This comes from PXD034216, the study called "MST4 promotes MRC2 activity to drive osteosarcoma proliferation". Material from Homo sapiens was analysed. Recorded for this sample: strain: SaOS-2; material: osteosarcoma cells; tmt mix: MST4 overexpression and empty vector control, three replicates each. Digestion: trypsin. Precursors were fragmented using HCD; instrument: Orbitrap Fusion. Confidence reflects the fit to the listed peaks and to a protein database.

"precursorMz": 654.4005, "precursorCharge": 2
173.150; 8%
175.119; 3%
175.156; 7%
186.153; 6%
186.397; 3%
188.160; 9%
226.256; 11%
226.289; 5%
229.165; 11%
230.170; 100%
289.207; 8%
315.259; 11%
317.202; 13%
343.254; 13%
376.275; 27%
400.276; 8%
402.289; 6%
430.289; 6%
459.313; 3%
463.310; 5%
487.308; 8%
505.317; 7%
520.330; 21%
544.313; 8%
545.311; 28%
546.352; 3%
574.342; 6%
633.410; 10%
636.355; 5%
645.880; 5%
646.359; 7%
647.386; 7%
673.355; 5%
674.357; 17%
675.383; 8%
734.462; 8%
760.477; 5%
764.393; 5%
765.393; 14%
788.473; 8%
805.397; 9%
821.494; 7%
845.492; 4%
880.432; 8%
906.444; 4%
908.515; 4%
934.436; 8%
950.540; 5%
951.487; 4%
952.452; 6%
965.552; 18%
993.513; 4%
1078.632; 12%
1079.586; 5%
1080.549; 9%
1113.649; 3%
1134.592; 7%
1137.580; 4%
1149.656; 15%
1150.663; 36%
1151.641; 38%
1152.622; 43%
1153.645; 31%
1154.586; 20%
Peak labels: y1 at 376.275, y2 at 463.310, y3 at 520.330, y4 at 633.410, y5 at 734.462, y6 at 821.494, y7 at 908.515, y8 at 965.552, b1 at 343.254, b2 at 400.276, b3 at 487.308, b4 at 574.342, b5 at 675.383, b6 at 788.473, b7 at 845.492, a1 at 315.259, a3 at 459.313, a6 at 760.477, precursor-NH3++ at 645.880, cleaved tag at 230.170
Sequence: (tmt)-LGSSTLGSK(tmt)
Probability correct: 99%
Modifications: a TMT 6/10/11-plex tag on the N-terminus and a TMT 6/10/11-plex tag on K9
Formula: C51[13C]8H104N12[15N]2O18
Calculated mass: 1306.7862 Da
Intensity explained: 37%
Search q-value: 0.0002
Protein's organism: Homo sapiens
Measured neutral mass: 1306.786 Da